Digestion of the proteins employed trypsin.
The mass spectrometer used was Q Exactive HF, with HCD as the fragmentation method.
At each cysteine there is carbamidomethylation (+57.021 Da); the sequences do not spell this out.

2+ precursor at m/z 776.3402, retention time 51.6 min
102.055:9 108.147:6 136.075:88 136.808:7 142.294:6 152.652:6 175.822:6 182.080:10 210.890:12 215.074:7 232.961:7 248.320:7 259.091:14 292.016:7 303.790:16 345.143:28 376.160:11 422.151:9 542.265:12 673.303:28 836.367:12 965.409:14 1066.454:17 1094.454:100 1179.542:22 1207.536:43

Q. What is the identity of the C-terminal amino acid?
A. It is tyrosine (Y).

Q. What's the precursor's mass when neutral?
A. M = (m/z − 1.00728) × 2 = 1550.666 Da.

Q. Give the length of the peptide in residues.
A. The peptide has 12 residues.

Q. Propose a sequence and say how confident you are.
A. RADQAMYEELYY
Probability: 0.99
Other candidates: nothing close

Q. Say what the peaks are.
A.
1094.45  b9
136.08  immonium Y
1207.54  b10
673.30  b6
345.14  y2
1179.54  a10
1066.45  a9
965.41  b8
259.09  internal-EE
542.27  b5
836.37  b7
182.08  y1
102.06  immonium E
422.15  internal-YEE

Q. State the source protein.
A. DELTA-actitoxin-Afr1c (A0A515MEN7), residues 127 to 138.

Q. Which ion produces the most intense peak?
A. The m/z 1094.454 peak is b9, meaning the first 9 residues (RADQAMYEE), charge 1+.

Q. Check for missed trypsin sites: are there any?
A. The number of missed sites is 1: after R1.